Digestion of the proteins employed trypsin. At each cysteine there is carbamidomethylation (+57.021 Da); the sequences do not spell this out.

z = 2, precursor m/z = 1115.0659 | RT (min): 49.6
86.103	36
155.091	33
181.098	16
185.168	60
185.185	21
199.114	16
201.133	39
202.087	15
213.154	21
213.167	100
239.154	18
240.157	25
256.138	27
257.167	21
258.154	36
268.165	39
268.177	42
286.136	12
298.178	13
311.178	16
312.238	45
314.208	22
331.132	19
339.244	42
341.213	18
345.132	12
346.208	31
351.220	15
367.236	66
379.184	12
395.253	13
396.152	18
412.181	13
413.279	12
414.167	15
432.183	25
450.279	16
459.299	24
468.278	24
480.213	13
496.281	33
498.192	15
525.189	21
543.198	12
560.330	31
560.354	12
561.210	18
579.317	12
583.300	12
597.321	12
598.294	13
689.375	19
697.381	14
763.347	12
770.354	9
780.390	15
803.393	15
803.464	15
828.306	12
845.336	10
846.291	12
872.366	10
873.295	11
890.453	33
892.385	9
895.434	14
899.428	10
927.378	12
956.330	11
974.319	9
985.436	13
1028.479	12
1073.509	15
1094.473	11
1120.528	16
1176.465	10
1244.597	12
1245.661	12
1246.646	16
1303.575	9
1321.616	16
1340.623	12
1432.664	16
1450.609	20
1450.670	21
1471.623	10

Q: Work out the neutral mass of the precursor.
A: Applying (m/z − 1.00728) × 2 yields 2228.117 Da.

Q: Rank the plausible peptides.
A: VIVTPGLVESNTESNETLAQK, probability 0.99

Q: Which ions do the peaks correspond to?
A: [(185.168, "a2"), (213.154, "b2"), (258.154, "y2-17"), (268.165, "PGL internal"), (298.178, "VTP internal"), (312.238, "b3"), (314.208, "IVT internal"), (346.208, "y3"), (367.236, "PGLV internal"), (395.253, "b4-18"), (413.279, "b4"), (459.299, "y4"), (496.281, "PGLVE internal"), (560.330, "y5"), (583.300, "PGLVES internal"), (689.375, "y6"), (890.453, "y8"), (1120.528, "y10"), (1303.575, "y12-18"), (1321.616, "y12"), (1432.664, "y13-18"), (1450.670, "y13")]